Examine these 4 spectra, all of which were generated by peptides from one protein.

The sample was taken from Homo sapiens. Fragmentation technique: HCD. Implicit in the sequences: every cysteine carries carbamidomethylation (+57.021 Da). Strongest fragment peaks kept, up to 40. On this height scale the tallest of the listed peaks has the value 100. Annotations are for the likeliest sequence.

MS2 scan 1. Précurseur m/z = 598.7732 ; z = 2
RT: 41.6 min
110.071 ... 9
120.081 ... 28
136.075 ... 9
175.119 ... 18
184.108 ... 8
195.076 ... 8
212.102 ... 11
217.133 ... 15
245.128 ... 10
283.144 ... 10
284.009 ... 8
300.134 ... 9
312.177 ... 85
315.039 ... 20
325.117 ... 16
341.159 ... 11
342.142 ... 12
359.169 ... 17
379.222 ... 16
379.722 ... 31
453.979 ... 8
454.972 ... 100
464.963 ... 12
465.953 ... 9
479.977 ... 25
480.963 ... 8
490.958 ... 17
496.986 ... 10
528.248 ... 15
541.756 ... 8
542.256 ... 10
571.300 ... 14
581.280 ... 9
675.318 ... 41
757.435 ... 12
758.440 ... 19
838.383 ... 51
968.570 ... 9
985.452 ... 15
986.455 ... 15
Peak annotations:
mz,ion
175.119,y(1) +R
312.177,y(2) +H
528.248,y(4) +TD
675.318,y(5) +F
838.383,y(6) +Y
985.452,y(7) +F
541.756,y(8)(2+) +P
212.102,b(2) +NP
359.169,b(3) +F
195.076,b(2)-NH3
341.159,b(3)-H2O
342.142,b(3)-NH3
184.108,a(2)
217.133,internal-PF-CO
245.128,internal-PF
110.071,H immonium
120.081,F immonium
136.075,Y immonium
542.256,y(8)(2+)+i
986.455,y(7)+i
Best candidate: NPFYFTDHR
Certainty: 0.99

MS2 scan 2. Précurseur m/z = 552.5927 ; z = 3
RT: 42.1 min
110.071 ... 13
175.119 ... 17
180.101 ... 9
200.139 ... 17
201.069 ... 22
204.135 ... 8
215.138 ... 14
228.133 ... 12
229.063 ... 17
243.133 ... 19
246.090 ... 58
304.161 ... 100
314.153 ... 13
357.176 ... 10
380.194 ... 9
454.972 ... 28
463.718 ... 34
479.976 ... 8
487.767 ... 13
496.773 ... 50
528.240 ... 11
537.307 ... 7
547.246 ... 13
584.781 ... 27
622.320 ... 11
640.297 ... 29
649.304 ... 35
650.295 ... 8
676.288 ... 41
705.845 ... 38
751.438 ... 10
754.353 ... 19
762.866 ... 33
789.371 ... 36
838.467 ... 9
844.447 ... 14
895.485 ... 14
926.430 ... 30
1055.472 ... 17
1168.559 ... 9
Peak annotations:
mz,ion
175.119,y(1) +R
304.161,y(2) +E
547.246,y(4) +QD
676.288,y(5) +E
789.371,y(6) +I
926.430,y(7) +H
463.718,y(7)(2+)
1055.472,y(8) +E
528.240,y(8)(2+)
1168.559,y(9) +L
584.781,y(9)(2+)
649.304,y(10)(2+) +E
705.845,y(11)(2+) +I
762.866,y(12)(2+) +N
246.090,b(2) +MN
640.297,y(10)-H2O(2+)
754.353,y(12)-NH3(2+)
229.063,b(2)-NH3
200.139,internal-NI-CO
215.138,internal-IE-CO
228.133,internal-NI
243.133,internal-IE
357.176,internal-NIE
380.194,internal-LEH
110.071,H immonium
Best candidate: MNIELEHIEQDER
Certainty: 0.99

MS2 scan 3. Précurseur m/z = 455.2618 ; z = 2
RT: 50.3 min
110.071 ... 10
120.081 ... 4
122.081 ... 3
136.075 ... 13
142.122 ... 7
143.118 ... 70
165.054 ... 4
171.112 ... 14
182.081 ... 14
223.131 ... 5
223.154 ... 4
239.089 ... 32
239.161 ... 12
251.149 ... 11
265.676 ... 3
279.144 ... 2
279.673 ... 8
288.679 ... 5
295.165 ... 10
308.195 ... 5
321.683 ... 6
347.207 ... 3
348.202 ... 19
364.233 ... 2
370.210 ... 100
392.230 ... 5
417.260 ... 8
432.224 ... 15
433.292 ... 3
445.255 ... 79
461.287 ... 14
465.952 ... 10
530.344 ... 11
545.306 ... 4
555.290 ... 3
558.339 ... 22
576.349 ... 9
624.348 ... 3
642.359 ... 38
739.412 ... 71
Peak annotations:
mz,ion
182.081,y(1) +Y
295.165,y(2) +I
432.224,y(3) +H
545.306,y(4) +L
642.359,y(5) +P
321.683,y(5)(2+)
739.412,y(6) +P
370.210,y(6)(2+)
171.112,b(2) +GL
347.207,b(4)-H2O
143.118,a(2)
223.154,internal-LH-CO
251.149,internal-LH
308.195,internal-LPP
348.202,internal-PLH
364.233,internal-LHI
445.255,internal-PPLH
461.287,internal-PLHI
558.339,internal-PPLHI
110.071,H immonium
136.075,Y immonium
Best candidate: GLPPLHIY
Certainty: 0.99

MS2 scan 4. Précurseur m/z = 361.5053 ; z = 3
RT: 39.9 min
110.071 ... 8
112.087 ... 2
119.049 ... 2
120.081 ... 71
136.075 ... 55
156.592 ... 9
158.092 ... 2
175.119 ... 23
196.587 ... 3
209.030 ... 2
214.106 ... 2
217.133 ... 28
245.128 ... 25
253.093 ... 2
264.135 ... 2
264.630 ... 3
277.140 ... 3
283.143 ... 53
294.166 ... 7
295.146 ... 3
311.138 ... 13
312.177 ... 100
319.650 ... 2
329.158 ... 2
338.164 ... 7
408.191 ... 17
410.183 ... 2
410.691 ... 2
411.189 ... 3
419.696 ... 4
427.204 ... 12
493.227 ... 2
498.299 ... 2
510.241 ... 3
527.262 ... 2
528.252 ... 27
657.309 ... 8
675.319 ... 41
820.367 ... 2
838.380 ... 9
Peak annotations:
mz,ion
175.119,y(1) +R
312.177,y(2) +H
156.592,y(2)(2+)
427.204,y(3) +D
214.106,y(3)(2+)
528.252,y(4) +T
264.630,y(4)(2+)
675.319,y(5) +F
338.164,y(5)(2+)
838.380,y(6) +Y
419.696,y(6)(2+)
493.227,y(7)(2+) +F
245.128,b(2) +PF
408.191,b(3) +Y
158.092,y(1)-NH3
294.166,y(2)-H2O
510.241,y(4)-H2O
657.309,y(5)-H2O
329.158,y(5)-H2O(2+)
820.367,y(6)-H2O
410.691,y(6)-H2O(2+)
217.133,a(2)
253.093,internal-DH
283.143,internal-FY-CO
311.138,internal-FY
110.071,H immonium
112.087,R-NH3 immonium
120.081,F immonium
136.075,Y immonium
Best candidate: PFYFTDHR
Certainty: 0.99

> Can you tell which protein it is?
Neural cell adhesion molecule L1-like protein (CHL1, O00533).

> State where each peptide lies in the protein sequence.
NPFYFTDHR (74-82), PFYFTDHR (75-82), GLPPLHIY (158-165), MNIELEHIEQDER (167-179).

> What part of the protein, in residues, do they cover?
Sequence coverage: 30/1208 residues, 2%.